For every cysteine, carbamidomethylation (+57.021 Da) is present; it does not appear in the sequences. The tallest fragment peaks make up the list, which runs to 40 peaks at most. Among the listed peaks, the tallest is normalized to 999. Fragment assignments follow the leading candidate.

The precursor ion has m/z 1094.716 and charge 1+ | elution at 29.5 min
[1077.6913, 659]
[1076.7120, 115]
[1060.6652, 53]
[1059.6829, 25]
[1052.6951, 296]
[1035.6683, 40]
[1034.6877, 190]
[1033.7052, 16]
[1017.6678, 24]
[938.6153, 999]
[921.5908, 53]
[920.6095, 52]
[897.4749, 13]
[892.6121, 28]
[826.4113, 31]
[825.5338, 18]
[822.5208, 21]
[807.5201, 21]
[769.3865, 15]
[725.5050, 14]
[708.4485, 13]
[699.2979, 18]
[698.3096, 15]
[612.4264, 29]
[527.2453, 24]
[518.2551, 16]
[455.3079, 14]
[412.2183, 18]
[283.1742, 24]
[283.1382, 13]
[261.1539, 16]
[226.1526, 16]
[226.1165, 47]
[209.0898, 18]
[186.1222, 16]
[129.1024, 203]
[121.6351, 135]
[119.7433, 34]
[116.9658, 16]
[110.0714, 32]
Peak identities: y5 612.4264; y6 +I 725.5050; y8 +VN 938.6153; b6 708.4485; b7 +V 807.5201; b8 +L 920.6095; y7-NH3 822.5208; y8-NH3 921.5908; a8 892.6121; precursor-H2O 1076.7120; precursor-NH3 1077.6913
Best match: RVNIPKVLR, 99%
Elemental formula: C49H91N17O11 | Observed mass: 1093.709 Da | Residues the ladder does not order: V2-N3, P5-K6

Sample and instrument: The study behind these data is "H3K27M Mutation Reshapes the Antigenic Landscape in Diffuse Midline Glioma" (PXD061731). organism=Homo sapiens. Sample conditions: strain: BT245; material: cells; genotype: H3K27M mutant (parental); health: diffuse midline glioma, H3K27-altered; treatment: untreated; medium: tumour stem medium; extract: HLA class I immunoprecipitation (W6/32). The peptides under study were measured in the absence of a protease digestion step. The spectra come from Orbitrap Exploris 480, and fragmentation was by HCD.